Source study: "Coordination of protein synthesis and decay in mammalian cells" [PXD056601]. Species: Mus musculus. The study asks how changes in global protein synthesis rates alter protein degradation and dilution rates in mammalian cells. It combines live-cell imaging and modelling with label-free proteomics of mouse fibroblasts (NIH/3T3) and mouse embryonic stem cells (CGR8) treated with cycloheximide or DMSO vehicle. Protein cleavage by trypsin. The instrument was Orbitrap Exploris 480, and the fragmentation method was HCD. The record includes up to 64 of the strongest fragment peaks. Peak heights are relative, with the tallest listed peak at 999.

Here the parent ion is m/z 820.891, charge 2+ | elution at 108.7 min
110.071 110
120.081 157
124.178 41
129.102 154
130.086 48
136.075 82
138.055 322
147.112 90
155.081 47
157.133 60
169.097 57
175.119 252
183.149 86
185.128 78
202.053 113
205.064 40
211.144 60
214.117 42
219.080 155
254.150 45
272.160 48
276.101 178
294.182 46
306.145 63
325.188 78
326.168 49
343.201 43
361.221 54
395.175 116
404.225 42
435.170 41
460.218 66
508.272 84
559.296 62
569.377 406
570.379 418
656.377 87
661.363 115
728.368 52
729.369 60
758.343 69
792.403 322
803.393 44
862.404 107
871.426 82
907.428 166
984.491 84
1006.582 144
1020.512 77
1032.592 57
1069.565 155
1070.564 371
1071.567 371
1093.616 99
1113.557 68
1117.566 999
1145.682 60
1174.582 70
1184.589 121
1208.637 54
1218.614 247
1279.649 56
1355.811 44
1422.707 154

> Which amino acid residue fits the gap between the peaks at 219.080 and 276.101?
The residue mass of glycine (G) is 57.021, which matches the gap of 57.021.

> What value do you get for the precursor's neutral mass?
The m/z less the proton mass (1.00728), all multiplied by 2, is 1639.767 Da.

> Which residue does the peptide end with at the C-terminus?
Residue: arginine (R).

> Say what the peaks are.
175.12 (y(1)) | 404.23 (y(4)) | 661.36 (y(7)) | 792.40 (y(8)) | 907.43 (y(9)) | 1020.51 (y(10)) | 1117.57 (y(11)) | 1218.61 (y(12)) | 1422.71 (y(14)) | 219.08 (b(2)) | 276.10 (b(3)) | 155.08 (b(2)-64) | 460.22 (b(5)-64) | 254.15 (internal SLA-18) | 272.16 (internal SLA) | 306.15 (internal GFT) | 326.17 (internal PLD) | 120.08 (imm(F))

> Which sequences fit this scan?
AM(ox)GFTPLDMGSLASAR (0.99)

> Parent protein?
Metalloreductase STEAP3 (Steap3, Q8CI59), residues 184 to 199.

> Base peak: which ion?
It is y(11) at m/z 1117.566: the last 11 residues (PLDMGSLASAR), charge 1+.

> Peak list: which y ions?
y1, y4, y7, y8, y9, y10, y11, y12 and y14.

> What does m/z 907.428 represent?
The peak at m/z 907.428 is assigned to y(9), which represents the last 9 residues (DMGSLASAR), charge 1+.